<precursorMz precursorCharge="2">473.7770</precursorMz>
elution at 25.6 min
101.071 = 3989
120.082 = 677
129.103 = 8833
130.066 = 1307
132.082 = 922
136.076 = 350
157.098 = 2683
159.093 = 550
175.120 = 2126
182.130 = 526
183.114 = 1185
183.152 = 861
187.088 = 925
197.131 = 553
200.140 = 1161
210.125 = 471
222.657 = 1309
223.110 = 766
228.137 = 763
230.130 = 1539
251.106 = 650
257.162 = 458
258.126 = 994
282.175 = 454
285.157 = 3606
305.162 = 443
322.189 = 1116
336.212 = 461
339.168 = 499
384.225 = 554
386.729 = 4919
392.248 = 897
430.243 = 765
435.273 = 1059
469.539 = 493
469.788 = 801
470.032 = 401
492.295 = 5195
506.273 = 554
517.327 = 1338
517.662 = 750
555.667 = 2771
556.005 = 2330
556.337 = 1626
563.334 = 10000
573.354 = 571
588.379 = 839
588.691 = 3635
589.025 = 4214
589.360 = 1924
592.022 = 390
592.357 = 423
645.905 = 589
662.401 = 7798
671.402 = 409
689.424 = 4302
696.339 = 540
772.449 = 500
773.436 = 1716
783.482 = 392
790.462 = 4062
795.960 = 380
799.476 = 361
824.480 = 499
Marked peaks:
| m/z | ion |
|---|---|
| 175.120 | y1 +R |
| 322.189 | y2 +F |
| 435.273 | y3 +L |
| 492.295 | y4 +G |
| 563.334 | y5 +A |
| 662.401 | y6 +V |
| 790.462 | y7 +Q |
| 157.098 | b2 +GV |
| 285.157 | b3 +Q |
| 384.225 | b4 +V |
| 305.162 | y2-NH3 |
| 773.436 | y7-NH3 |
| 129.103 | a2 |
| 257.162 | a3 |
| 200.140 | internal-VQ-CO |
| 228.137 | internal-VQ |
| 101.071 | imm Q |
| 120.082 | imm F |
Proposed peptide: GVQVAGLFR
Probability correct: 0.90
Formula: C43H71N13O11
Cleavages seen: 7 of 8
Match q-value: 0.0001
From protein: P-type Ca(2+) transporter (DEACI_0138, A0A8S0W547)
Organism: Acididesulfobacillus acetoxydans
Neutral mass: 945.539 Da
Residues the ladder does not order: G1-V2

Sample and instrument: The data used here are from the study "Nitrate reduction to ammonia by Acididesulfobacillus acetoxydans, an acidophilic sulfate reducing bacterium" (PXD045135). Sample organism: Acididesulfobacillus acetoxydans. Protease used: trypsin. Mass spectrometer Orbitrap Exploris 480, fragmentation HCD.